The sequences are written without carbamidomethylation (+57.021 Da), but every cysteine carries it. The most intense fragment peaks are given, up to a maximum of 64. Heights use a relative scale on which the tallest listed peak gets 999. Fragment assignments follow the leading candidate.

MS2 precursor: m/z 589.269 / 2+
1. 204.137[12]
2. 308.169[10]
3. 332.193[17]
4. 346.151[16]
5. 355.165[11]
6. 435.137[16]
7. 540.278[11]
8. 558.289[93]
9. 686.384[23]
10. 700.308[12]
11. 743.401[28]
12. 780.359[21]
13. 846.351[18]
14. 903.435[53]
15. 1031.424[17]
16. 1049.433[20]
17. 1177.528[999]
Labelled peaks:
204.137  y2 +GK
332.193  y4 +GA
558.289  y6 +PE
686.384  y7 +K
743.401  y8 +G
903.435  y9 +C
435.137  b3 +(pyro)-QYC
846.351  b7
1031.424  b10 +GAG
540.278  y6-H2O
1177.528  parent
Possible sequences:
1) (pyro)-QYCGKPEGAGK (secure)
Mods: cyclisation to pyroglutamate on the N-terminus
Chemical formula: C50H76N14O17S
Matched intensity: 93%
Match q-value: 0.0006
Observed mass: 1176.523 Da

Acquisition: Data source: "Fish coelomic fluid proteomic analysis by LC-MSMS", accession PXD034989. The sample: organism: Oncorhynchus mykiss. Proteins were proteolysed with trypsin. The experiment used timsTOF Pro as its mass spectrometer.